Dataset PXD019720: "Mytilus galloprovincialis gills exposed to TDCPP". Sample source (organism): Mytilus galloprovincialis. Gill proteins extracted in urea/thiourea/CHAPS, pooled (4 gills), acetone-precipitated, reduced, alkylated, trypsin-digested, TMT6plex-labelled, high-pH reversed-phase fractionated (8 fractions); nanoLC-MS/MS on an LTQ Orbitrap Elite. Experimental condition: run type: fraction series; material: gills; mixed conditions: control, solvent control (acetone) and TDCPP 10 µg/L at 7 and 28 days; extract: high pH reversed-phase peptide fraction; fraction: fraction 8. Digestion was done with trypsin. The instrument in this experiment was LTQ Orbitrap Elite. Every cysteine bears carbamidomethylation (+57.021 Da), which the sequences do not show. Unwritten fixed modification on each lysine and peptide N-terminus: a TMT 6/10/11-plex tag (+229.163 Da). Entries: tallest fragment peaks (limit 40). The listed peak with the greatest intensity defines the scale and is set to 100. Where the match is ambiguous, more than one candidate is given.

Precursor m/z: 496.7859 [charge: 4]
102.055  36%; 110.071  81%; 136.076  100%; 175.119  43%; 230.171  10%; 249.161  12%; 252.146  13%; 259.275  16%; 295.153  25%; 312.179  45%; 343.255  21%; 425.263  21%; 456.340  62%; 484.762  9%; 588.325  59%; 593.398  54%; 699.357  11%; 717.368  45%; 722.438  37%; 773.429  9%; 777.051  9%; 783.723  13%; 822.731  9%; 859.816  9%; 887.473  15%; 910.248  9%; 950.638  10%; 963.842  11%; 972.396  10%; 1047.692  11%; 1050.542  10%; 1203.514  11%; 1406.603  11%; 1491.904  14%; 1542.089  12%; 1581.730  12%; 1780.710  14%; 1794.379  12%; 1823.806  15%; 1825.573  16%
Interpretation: ILHEVLYGLEYIHR - near certain
Modifications: only the fixed ones | Theoretical neutral mass: 1983.1145 Da | Matched intensity: 72% | Bonds covered: 11 of 13 | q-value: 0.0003 | From protein: Protein kinase domain-containing protein (MGAL_10B061119, A0A8B6EB92) | Location: 892-905 | Species: Mytilus galloprovincialis | Neutral mass: 1983.114 Da
Identified fragments: [(136.076, "imm(Y)"), (110.071, "imm(H)"), (456.340, "b2"), (588.325, "y4"), (593.398, "b3"), (312.179, "y2"), (717.368, "y5"), (175.119, "y1"), (722.438, "b4"), (102.055, "imm(E)"), (295.153, "y2-NH3"), (425.263, "y3"), (343.255, "b1"), (887.473, "y7"), (699.357, "y5-H2O"), (1050.542, "y8"), (230.171, "intact tag")]